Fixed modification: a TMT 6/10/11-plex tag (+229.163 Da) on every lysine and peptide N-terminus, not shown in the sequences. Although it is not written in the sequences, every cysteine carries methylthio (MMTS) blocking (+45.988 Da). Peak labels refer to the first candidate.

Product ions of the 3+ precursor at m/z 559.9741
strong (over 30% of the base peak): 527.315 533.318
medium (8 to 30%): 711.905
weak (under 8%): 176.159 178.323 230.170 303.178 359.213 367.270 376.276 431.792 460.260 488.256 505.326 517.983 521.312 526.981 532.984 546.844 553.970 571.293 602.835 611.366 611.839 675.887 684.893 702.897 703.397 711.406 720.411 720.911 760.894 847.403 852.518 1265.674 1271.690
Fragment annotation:
mz,ion
376.276,y1
367.270,y2++
431.792,y3++
505.326,y4++
359.213,b1
488.256,b2
546.844,y5-H3PO4++
611.366,y6-H3PO4++
571.293,b3-H3PO4
847.403,b5-H3PO4
602.835,b6-H3PO4++
460.260,a2
527.315,parent-H3PO4+++
553.970,parent-H2O+++
230.170,intact tag
Peptide: EET(ph)FEKK
ID confidence: very high, 99%
Modifications: phosphorylation on T3; Mass error: +0.6 ppm; Cleavages seen: 6 of 6; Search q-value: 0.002; Protein's organism: Mus musculus; Neutral mass: 1676.900 Da

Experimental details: In terms of species, the sample is from Mus musculus. Sample details: strain: C57BL/6J; material: quadriceps muscle; extract: TiO2 phosphopeptide enrichment (acetyl-lysine flow-through); sex: male; mixed groups: young, aged, aged + Corylin, pooled reference. Protease: trypsin. The mass spectrometer was Orbitrap Fusion Lumos.